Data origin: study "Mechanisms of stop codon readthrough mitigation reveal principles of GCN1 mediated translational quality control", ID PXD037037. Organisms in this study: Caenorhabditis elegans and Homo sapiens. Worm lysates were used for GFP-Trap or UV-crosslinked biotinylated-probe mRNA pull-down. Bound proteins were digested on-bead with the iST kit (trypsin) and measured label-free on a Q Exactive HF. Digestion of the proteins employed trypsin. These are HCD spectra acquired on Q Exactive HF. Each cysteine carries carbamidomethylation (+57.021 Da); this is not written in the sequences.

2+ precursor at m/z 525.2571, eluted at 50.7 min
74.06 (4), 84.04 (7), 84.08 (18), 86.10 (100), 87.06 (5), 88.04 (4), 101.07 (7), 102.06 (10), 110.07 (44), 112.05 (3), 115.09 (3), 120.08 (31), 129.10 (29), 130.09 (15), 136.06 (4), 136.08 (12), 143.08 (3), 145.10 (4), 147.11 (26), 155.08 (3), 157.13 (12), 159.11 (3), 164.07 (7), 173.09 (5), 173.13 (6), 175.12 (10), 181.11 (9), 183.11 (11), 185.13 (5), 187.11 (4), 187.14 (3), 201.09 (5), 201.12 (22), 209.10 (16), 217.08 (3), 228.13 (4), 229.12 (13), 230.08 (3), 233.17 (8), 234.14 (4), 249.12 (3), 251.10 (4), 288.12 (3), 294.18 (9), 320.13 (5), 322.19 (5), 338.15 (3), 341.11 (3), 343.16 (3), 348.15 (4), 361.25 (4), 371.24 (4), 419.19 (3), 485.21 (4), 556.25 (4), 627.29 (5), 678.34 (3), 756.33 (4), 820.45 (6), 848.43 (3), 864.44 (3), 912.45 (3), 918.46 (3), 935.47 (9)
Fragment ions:
147.11 → y1
294.18 → y2
912.45 → y8
209.10 → b2
338.15 → b3
485.21 → b4
556.25 → b5
627.29 → b6
756.33 → b7
129.10 → y1-H2O
130.09 → y1-NH3
320.13 → b3-H2O
181.11 → a2
348.15 → internal AEF
419.19 → internal AEFA
84.04 → imm E-H2O
84.08 → imm K-NH3
102.06 → imm E
110.07 → imm H
120.08 → imm F
Leading candidate: HAEFAAEFK, probability 0.99
Modifications: none
Elemental formula: C49H68N12O14
Mass error: +1.8 ppm
Bonds covered: 8 of 8
Source protein: glucuronosyltransferase (ugt-7, O16243)
Protein positions: 468-476
Organism: Caenorhabditis elegans
Neutral mass: 1048.500 Da
Residues whose order the peaks leave open: none